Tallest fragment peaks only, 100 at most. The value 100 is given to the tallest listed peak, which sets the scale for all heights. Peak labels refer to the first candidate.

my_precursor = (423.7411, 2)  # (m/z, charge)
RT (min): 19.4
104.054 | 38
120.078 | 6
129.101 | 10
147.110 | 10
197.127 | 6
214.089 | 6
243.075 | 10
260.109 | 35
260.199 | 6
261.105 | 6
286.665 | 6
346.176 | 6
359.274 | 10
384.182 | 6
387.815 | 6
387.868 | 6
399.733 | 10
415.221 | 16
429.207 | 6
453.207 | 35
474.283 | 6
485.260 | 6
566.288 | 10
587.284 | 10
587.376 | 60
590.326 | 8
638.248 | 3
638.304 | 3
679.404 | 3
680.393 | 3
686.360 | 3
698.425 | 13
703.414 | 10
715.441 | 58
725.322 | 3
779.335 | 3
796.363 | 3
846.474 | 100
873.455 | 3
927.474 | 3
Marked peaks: 260.199 (y2 +LK), 474.283 (y4 +DV), 587.376 (y5 +L), 715.441 (y6 +Q), 260.109 (b2 +MQ), 587.284 (b5 +LDV), 129.101 (y1-H2O), 243.075 (b2-NH3), 415.221 (precursor-NH3^2), 846.474 (precursor), 104.054 (imm(M))
Sequence: MQLDVLK
Probability: 90%
Next best: none
Modified residues: none
Calculated mass: 845.4681 Da
Error: -0.5 ppm
Matched intensity: 63%

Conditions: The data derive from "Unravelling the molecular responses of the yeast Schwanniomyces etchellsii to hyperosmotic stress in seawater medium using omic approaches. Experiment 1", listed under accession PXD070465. The enzyme used for digestion was trypsin. Recorded on TripleTOF 6600+.